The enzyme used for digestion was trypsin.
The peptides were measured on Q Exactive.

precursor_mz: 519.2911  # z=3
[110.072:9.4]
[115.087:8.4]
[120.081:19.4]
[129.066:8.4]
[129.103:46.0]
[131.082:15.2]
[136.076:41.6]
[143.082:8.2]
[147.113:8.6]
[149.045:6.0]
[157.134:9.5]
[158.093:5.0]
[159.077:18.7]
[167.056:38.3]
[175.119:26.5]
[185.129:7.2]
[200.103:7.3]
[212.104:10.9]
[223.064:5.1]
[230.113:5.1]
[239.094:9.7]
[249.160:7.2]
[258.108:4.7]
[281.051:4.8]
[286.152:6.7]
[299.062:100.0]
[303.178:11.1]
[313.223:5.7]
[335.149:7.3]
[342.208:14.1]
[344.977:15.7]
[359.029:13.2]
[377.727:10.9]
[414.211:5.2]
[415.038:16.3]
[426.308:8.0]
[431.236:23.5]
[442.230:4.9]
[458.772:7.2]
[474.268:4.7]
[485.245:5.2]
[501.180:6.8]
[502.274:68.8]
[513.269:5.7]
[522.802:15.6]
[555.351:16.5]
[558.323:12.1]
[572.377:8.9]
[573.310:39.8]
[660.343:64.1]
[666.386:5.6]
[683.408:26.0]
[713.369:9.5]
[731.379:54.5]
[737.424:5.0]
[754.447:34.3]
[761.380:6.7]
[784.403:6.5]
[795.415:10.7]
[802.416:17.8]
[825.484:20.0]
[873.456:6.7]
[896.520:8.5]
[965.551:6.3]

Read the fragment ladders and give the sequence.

Precursor record: m/z 519.2911 | charge 3+ | neutral mass 1554.851 Da.

y series | from C-terminus | start H2O + H+ (19.018):
y1 175.119: +156.101 = R
y2 303.178: +128.059 = Q
y3 431.236: +128.058 = Q
y4 502.274: +71.038 = A
y5 573.310: +71.036 = A
y6 660.343: +87.033 = S
y7 731.379: +71.036 = A
y8 802.416: +71.037 = A
y9 873.456: +71.040 = A
Between the last y ion and the whole peptide (MH+): 682.40 = residues not identified by this step

The b ladder begins at 1.007 (a proton) and is read from the N-terminus:
b(n) 313.223: +312.216 = perhaps R + R
b(n) 426.308: +113.085 = L/I
b(n) 555.351: +129.043 = E
b(n) 683.408: +128.057 = Q
b(n) 754.447: +71.039 = A
b(n) 825.484: +71.037 = A
b(n) 896.520: +71.036 = A

The steps fix <gap 312.216>LEQAAASAAQQR, where a mass stands for residues that they leave open. Any L could be I.

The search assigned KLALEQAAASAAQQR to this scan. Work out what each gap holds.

Gap 312.216 -> KLA (312.216)
Calculated mass 1554.848 Da; observed 1554.851 Da.

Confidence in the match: secure
What each peak is:
y1: 175.119
y2: 303.178
y3: 431.236
y4: 502.274
y5: 573.310
y6: 660.343
y7: 731.379
y8: 802.416
y9: 873.456
b3: 313.223
b4: 426.308
b5: 555.351
b6: 683.408
b6^2: 342.208
b7: 754.447
b7^2: 377.727
b8: 825.484
b9: 896.520
y1-NH3: 158.093
y2-NH3: 286.152
y3-NH3: 414.211
y4-NH3: 485.245
y7-H2O: 713.369
y8-H2O: 784.403
b6-NH3: 666.386
b7-NH3: 737.424
internal AA-CO: 115.087
internal AS-CO: 131.082
internal AA: 143.082
internal LA-CO: 157.134
internal AS: 159.077
internal LA: 185.129
internal QA: 200.103
internal AAS-H2O: 212.104
internal AAS: 230.113
internal EQ: 258.108
internal ALEQ: 442.230